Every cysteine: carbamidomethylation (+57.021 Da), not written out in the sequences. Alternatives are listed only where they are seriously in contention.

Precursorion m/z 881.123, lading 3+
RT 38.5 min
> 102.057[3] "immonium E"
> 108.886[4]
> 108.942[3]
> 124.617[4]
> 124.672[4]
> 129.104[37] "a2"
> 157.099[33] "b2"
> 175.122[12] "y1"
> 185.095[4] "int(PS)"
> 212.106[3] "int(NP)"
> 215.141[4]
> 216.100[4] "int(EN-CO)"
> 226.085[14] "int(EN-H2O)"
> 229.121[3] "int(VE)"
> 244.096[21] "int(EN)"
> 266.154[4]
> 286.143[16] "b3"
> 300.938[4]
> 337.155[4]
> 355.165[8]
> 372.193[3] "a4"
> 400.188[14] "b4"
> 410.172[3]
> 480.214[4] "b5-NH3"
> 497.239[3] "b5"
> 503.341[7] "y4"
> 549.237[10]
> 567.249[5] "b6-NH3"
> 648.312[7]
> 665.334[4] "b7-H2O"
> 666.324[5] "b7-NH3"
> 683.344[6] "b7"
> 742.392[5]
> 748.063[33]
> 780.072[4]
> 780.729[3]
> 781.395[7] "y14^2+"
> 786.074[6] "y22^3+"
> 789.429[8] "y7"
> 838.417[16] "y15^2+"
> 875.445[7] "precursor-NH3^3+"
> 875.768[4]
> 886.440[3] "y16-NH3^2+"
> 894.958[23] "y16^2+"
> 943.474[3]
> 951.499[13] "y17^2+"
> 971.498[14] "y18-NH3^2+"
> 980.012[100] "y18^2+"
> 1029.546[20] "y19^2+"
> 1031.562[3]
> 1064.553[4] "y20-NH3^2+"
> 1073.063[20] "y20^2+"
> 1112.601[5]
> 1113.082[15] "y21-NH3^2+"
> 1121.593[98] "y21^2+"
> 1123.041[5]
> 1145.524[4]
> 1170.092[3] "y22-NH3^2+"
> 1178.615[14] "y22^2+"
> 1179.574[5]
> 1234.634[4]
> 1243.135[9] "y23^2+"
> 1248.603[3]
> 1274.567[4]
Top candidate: GVENPSVGLLNNGTEENKGNDVTKR, 99%
Mods: none | Calculated monoisotopic mass: 2640.3103 Da | Share of listed intensity explained: 80% | Cleavages seen: 13 of 24 | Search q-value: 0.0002 | Source protein: Phosphate acyltransferase (plsX, A0AAW9K0L1) | Observed mass: 2640.347 Da | Order taken from the database: G1-V2, N12-K18, G19-D21, V22-K24

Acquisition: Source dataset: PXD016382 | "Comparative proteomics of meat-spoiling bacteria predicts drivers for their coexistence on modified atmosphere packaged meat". Sample conditions: material: bacterial cells; medium: meat simulation medium; time: exponential growth phase. Proteins were cut into peptides with trypsin. Fragment spectra were generated by HCD and measured on Q Exactive HF-X.